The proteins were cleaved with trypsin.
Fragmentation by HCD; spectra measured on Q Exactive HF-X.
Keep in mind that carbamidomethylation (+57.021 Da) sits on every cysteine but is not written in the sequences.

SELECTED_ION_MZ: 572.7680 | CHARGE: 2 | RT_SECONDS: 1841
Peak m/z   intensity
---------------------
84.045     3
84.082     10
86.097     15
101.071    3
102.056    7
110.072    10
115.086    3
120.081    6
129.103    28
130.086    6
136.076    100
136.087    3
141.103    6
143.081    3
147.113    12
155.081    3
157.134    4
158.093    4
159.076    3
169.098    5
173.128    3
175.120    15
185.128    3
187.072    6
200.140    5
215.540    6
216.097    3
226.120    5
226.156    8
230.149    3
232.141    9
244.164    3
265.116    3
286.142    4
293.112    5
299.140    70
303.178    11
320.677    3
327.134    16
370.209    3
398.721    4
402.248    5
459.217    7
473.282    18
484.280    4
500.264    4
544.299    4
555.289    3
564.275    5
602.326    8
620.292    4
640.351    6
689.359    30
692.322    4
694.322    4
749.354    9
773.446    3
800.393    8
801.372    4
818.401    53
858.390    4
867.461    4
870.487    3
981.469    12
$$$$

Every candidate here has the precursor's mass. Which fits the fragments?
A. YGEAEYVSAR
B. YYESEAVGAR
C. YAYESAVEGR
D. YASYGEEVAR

The peptide is YYESEAVGAR (B). Matched b and y ions by option: 2 for A, 9 for B, 3 for C and 2 for D.

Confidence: very strong, 99%
Ions assigned:
y1: 175.120
y3: 303.178
y4: 402.248
y5: 473.282
y6: 602.326
y7: 689.359
y8: 818.401
y9: 981.469
b2: 327.134
y1-NH3: 158.093
y8-H2O: 800.393
y8-NH3: 801.372
a2: 299.140
int YE: 293.112
immonium E-H2O: 84.045
immonium E: 102.056
immonium Y: 136.076